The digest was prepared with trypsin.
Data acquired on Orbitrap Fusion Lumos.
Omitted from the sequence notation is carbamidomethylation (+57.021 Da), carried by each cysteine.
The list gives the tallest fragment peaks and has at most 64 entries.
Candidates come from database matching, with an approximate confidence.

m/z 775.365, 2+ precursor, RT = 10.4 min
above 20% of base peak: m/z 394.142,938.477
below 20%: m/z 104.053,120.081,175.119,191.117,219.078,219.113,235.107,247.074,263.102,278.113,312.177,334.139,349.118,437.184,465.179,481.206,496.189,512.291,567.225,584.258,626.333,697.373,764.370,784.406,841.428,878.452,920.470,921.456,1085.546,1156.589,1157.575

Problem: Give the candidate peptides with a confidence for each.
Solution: MDFAFPGSANSLHR (99%)

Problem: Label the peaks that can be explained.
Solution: 104.053 = Imm-M; 120.081 = Imm-F; 175.119 = y(1); 191.117 = int(FA-CO); 219.078 = a(2); 219.113 = int(FA); 235.107 = int(DF-CO); 247.074 = b(2); 263.102 = int(DF); 312.177 = y(2); 334.139 = int(DFA); 394.142 = b(3); 437.184 = a(4); 465.179 = b(4); 481.206 = int(DFAF); 512.291 = y(4); 626.333 = y(5); 697.373 = y(6); 784.406 = y(7); 841.428 = y(8); 920.470 = y(9)-H2O; 921.456 = y(9)-NH3; 938.477 = y(9); 1085.546 = y(10); 1156.589 = y(11)

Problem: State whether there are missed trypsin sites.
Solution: None.

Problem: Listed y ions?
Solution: y1, y2, y4, y5, y6, y7, y8, y9, y10 and y11.